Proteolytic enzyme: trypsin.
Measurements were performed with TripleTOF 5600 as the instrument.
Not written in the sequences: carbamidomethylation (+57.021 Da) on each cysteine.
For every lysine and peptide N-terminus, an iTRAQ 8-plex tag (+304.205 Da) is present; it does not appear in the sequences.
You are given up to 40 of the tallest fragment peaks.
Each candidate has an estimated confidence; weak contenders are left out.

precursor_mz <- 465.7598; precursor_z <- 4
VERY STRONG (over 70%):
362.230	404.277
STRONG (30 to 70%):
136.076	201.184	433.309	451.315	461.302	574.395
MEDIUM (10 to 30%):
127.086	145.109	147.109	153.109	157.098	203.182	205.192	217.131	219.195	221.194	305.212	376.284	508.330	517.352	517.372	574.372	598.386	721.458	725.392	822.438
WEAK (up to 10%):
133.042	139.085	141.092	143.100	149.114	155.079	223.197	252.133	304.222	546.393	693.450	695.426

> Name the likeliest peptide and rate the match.
GVLFYGPPGCGK
Confidence: 99%
Close rivals: none in contention

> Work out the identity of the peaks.
362.23 → b_1
461.30 → b_2
451.32 → y_1
136.08 → imm Y
433.31 → a_2
574.40 → b_3
305.21 → cleaved tag
508.33 → y_2
822.44 → y_5
721.46 → b_4
127.09 → internal-GP-CO
725.39 → y_4
546.39 → a_3
133.04 → imm C(cam)
155.08 → internal-GP
252.13 → internal-GPP

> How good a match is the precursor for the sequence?
Calculated m/z 465.7629 implies an error of -6.7 ppm.

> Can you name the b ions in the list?
b1, b2, b3 and b4.

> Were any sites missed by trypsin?
No missed sites.

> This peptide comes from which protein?
Transitional endoplasmic reticulum ATPase (VCP, A0ABI7XMA1), residues 513 to 524.